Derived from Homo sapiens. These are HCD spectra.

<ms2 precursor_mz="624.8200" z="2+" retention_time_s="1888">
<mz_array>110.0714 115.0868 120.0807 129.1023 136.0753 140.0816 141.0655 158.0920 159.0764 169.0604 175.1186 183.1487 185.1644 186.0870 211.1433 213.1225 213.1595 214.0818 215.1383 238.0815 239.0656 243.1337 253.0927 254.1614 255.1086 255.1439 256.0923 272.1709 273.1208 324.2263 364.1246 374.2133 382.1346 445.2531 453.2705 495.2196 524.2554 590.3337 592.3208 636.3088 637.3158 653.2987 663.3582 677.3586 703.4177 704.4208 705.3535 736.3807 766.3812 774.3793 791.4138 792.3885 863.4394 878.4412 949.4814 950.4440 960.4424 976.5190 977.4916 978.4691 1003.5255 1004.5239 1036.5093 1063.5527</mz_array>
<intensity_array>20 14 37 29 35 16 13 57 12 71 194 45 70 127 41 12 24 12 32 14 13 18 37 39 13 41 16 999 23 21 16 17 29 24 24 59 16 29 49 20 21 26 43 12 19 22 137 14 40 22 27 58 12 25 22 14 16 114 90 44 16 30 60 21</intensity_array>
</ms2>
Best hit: NASPIIEHDPR
Reliability: 99%
PTMs: none | Chemical formula: C53H85N17O18 | Mass error: -0.3 ppm | Matched intensity: 71% | Cleavages seen: 7 of 10 | Measured neutral mass: 1247.625 Da | Residues the ladder does not order: N1-A2, P4-I5, H8-D9
Fragment annotation:
y2: 272.1709
y1: 175.1186
PIIEHD internal: 705.3535
b2: 186.0870
y8: 976.5190
b2-NH3: 169.0604
IEHD internal: 495.2196
a2: 158.0920
PI-CO internal: 183.1487
y2-NH3: 255.1439
PI internal: 211.1433
y6: 766.3812
y2-H2O: 254.1614
HD internal: 253.0927
IE-CO internal: 215.1383
EHD internal: 382.1346
y5: 653.2987
PIIE internal: 453.2705
b3: 273.1208
PII internal: 324.2263
y9: 1063.5527
imm H: 110.0714
IE internal: 243.1337
b9-NH3: 960.4424
y4: 524.2554
EHD-H2O internal: 364.1246
b3-NH3: 256.0923
AS-H2O internal: 141.0655
b3-H2O: 255.1086
AS internal: 159.0764